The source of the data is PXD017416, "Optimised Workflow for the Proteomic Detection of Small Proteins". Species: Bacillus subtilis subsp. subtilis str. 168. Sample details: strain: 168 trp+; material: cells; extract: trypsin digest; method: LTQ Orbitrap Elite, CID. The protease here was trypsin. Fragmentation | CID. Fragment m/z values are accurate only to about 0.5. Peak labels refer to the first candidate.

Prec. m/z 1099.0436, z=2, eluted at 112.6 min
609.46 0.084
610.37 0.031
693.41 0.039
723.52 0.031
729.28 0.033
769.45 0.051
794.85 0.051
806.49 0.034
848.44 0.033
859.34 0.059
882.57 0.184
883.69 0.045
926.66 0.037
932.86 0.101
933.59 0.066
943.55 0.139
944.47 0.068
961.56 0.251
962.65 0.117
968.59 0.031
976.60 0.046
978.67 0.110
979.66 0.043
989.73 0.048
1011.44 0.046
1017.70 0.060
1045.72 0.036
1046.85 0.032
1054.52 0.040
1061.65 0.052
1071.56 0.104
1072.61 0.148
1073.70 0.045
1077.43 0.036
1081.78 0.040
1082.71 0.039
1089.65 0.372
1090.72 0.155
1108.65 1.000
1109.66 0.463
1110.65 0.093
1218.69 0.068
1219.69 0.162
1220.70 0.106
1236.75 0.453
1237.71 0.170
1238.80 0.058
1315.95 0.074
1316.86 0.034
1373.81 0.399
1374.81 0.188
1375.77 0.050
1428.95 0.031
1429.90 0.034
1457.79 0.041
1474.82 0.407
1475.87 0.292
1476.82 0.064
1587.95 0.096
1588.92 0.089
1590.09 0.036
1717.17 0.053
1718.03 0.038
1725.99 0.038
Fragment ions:
609.46,y(5)
723.52,b(6)
769.45,y(6)
806.49,b(7)-18
882.57,y(7)
883.69,y(7) isotope
932.86,y(15)(2+)
933.59,a(8)
943.55,b(8)-18
944.47,b(8)-18 isotope
961.56,b(8)
962.65,b(8) isotope
1017.70,y(17)(2+)
1061.65,a(9)
1071.56,b(9)-18
1072.61,b(9)-17
1073.70,b(9)-17 isotope
1089.65,b(9)
1090.72,b(9) isotope
1108.65,y(9)
1109.66,y(9) isotope
1218.69,y(10)-18
1219.69,y(10)-17
1220.70,y(10)-17 isotope
1236.75,y(10)
1237.71,y(10) isotope
1373.81,y(11)
1374.81,y(11) isotope
1428.95,b(12)
1429.90,b(12) isotope
1457.79,y(12)-17
1474.82,y(12)
1475.87,y(12) isotope
1587.95,y(13)
Leading candidate: YGLFEITHQPELC[Carbamidomethyl]AYVTR
Match confidence: high, 99%
Chemical formula: C100H149N25O29S
Error: +2.4 ppm
Explained intensity: 81%
Bonds covered: 10 of 17
Taxon: Bacillus subtilis
Measured neutral mass: 2196.073 Da